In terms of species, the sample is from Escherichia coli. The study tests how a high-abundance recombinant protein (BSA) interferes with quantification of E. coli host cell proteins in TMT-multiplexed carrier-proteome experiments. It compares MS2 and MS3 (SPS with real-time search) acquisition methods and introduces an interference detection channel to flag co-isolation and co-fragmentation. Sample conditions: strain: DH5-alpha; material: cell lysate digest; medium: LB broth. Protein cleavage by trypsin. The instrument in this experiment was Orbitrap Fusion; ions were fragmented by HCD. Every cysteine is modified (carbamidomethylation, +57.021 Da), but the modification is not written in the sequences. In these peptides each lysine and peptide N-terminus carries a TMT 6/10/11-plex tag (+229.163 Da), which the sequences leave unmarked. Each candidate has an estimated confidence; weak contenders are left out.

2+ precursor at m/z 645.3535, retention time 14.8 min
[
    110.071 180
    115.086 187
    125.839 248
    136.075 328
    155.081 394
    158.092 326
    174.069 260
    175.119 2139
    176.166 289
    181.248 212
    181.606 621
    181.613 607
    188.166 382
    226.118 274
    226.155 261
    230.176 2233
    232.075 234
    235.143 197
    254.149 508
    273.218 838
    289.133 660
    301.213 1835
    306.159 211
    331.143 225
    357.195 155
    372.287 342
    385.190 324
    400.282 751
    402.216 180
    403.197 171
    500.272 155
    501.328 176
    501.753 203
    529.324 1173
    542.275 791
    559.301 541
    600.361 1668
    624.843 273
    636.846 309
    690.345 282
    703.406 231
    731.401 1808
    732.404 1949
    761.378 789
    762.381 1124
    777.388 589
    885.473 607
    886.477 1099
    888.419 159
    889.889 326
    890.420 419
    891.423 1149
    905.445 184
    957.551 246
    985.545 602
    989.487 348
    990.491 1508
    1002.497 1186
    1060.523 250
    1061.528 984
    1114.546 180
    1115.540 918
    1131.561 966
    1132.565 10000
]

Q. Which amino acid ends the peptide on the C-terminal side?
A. That is arginine (R).

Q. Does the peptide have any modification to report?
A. None.

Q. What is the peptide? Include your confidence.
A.
  AVEAMPGVMR (almost certain)

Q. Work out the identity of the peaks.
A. 175.119 y1, 306.159 y2, 559.301 y5, 690.345 y6, 761.378 y7, 890.420 y8, 989.487 y9, 301.213 b1, 400.282 b2, 529.324 b3, 600.361 b4, 731.401 b5, 885.473 b7, 158.092 y1-NH3, 289.133 y2-NH3, 542.275 y5-NH3, 372.287 a2, 501.328 a3, 703.406 a5, 636.846 p-NH3(2+), 254.149 int(PGV), 385.190 int(MPGV)

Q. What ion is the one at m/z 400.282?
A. At m/z 400.282: b2, corresponding to the first 2 residues (AV), charge 1+.

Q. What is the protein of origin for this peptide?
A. Delta-aminolevulinic acid dehydratase (hemB, P0ACB2), residues 46 to 55.

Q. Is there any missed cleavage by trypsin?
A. Zero missed sites.